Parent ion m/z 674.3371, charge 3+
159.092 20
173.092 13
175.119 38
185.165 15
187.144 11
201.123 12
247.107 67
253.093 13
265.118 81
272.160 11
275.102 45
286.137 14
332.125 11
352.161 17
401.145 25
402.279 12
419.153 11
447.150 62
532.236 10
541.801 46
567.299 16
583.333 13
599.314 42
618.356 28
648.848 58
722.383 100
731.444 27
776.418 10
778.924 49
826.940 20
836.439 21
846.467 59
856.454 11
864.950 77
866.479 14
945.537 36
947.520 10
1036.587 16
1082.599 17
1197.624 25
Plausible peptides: {"EYGDLFVN[+0.9840]HVDLSEVKR": "confident, 99%"}
Intensity explained: 75%
Source protein: ATP synthase gamma chain (atpG, A1B8N9)
Location: 132-148
Organism: Paracoccus denitrificans
Measured neutral mass: 2019.989 Da
Residues whose order the peaks leave open: E1-Y2, S13-E14, V15-K16
Labelled peaks: y1 at 175.12, y3 at 402.28, y5 at 618.36, y6 at 731.44, y7 at 846.47, y8 at 945.54, y9 at 1082.60, y9++ at 541.80, y10 at 1197.62, y10++ at 599.31, y11++ at 648.85, y12++ at 722.38, y13++ at 778.92, y14++ at 836.44, y15++ at 864.95, b2-H2O at 275.10, b3-H2O at 332.13, b4-H2O at 447.15, a2 at 265.12, int LS at 201.12, int N[+0.9840]H at 253.09, int GDL at 286.14, int VN[+0.9840]H at 352.16

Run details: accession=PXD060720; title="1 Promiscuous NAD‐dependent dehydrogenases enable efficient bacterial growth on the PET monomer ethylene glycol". Organism of origin: Paracoccus denitrificans SD1. Conditions of this sample: material: cells. Peptides were produced with trypsin as the protease. Mass spectrometer Orbitrap Exploris 480, fragmentation HCD.